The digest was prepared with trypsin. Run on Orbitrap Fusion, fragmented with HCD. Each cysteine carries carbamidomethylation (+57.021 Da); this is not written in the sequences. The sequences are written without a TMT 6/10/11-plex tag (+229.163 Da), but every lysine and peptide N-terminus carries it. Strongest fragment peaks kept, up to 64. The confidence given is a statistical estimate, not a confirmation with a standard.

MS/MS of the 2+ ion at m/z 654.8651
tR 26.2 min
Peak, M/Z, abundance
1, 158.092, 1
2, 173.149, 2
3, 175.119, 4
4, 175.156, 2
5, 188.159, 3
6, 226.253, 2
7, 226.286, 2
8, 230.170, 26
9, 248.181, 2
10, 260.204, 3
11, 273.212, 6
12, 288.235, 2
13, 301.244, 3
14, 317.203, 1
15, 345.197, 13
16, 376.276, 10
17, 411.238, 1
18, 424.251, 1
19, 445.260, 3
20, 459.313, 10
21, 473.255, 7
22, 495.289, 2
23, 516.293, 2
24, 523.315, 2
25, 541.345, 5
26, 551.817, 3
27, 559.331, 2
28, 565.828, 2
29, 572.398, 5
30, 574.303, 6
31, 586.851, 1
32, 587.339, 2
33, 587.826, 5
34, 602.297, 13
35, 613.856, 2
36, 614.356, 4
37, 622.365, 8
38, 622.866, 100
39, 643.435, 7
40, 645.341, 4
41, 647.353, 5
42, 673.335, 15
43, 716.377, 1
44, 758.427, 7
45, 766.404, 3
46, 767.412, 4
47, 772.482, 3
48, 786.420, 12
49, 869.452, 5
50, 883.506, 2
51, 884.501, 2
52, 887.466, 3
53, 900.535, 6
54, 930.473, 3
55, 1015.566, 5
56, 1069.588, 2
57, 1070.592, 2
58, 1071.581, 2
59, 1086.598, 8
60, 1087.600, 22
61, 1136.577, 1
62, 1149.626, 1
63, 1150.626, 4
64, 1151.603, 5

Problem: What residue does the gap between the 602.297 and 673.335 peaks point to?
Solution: The residue mass of alanine (A) is 71.037, which matches the gap of 71.038.

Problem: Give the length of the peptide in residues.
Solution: The peptide has 7 residues.

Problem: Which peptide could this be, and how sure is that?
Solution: DQEALM(ox)K
Reliability: 0.99

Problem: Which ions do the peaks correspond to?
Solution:
y1: 376.28
y2: 523.32
b1: 345.20
b2: 473.26
b3: 602.30
b4: 673.34
b5: 786.42
y2-CH4SO: 459.31
y3-CH4SO: 572.40
y4-CH4SO: 643.44
y6-CH4SO: 900.54
b6-CH4SO: 869.45
a1: 317.20
a2: 445.26
a3: 574.30
a4: 645.34
a5: 758.43
prec-CH4SO++: 622.87
cleaved tag: 230.17